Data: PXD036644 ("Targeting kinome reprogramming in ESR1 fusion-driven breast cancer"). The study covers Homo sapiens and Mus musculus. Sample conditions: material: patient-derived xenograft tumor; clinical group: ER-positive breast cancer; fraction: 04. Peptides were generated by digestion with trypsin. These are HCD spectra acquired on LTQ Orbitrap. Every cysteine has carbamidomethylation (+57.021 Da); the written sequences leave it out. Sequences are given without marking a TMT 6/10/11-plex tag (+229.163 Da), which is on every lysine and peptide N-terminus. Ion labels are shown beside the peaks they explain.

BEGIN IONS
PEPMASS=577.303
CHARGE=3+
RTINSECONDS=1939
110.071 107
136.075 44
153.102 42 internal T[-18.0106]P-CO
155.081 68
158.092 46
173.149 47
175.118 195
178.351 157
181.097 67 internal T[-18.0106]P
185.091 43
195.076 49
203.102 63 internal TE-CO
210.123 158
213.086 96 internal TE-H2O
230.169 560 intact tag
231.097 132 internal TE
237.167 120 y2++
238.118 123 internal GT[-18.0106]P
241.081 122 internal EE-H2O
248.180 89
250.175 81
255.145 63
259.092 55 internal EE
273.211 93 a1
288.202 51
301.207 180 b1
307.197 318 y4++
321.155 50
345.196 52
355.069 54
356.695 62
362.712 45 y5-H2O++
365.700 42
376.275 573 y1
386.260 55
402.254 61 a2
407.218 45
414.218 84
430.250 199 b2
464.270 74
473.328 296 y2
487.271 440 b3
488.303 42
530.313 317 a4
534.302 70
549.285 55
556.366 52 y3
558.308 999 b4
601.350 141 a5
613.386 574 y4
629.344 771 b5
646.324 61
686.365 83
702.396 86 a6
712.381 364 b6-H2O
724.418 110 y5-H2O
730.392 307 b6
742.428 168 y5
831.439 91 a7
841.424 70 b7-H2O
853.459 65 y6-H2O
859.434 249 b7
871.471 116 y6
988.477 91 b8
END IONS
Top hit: AEGAATEEEGT[-18.0106]PK [good]
PTMs: dehydration on T11
Formula: C68[13C]8H122N16[15N]2O27
Monoisotopic mass: 1728.8936 Da
Explained intensity: 80%
Backbone bonds with an ion: 12 of 12
Organism: Homo sapiens
Measured neutral mass: 1728.887 Da
Order not fixed by the main ion series: none